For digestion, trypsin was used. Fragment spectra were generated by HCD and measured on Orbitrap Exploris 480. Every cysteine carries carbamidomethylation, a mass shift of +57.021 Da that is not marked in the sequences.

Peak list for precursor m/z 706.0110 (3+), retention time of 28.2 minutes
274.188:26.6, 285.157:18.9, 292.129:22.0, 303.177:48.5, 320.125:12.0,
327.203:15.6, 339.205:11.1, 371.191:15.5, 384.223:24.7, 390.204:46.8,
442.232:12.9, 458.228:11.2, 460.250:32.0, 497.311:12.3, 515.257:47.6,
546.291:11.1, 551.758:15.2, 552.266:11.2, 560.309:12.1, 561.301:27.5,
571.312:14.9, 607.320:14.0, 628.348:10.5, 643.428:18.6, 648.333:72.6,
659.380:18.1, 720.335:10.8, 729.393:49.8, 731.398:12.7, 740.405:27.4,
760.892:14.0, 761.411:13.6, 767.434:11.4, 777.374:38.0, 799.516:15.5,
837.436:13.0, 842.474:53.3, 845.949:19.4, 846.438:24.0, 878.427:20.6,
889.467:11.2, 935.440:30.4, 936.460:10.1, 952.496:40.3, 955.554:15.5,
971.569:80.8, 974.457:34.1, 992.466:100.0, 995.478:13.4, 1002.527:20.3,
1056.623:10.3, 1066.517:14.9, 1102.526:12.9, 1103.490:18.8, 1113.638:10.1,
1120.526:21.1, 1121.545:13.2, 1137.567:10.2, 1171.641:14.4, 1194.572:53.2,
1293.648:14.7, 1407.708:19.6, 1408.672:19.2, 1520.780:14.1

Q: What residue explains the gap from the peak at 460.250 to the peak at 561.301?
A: The distance between the peaks is 101.051, which fits the residue mass of threonine (T), 101.048.

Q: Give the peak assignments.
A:
y(2): 274.188
y(4): 460.250
y(5): 561.301
y(6): 648.333
y(7): 777.374
y(8): 878.427
y(9): 935.440
y(10): 992.466
y(11): 1120.526
b(3): 390.204
b(5): 560.309
b(6): 659.380
y(10)-H2O: 974.457
y(11)-NH3: 1103.490
y(11)-H2O++: 551.758

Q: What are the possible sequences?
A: LEFLGVSSYQGGTESTGEVR - 0.99
Apparently also in the isolation window: LVGGVAVINVGAATETEMKEK, 3+, precursor 706.04. Ions: b(4) 327.203, b(6) 497.311, y(8) 995.478, y(9) 1066.517, y(11) 1194.572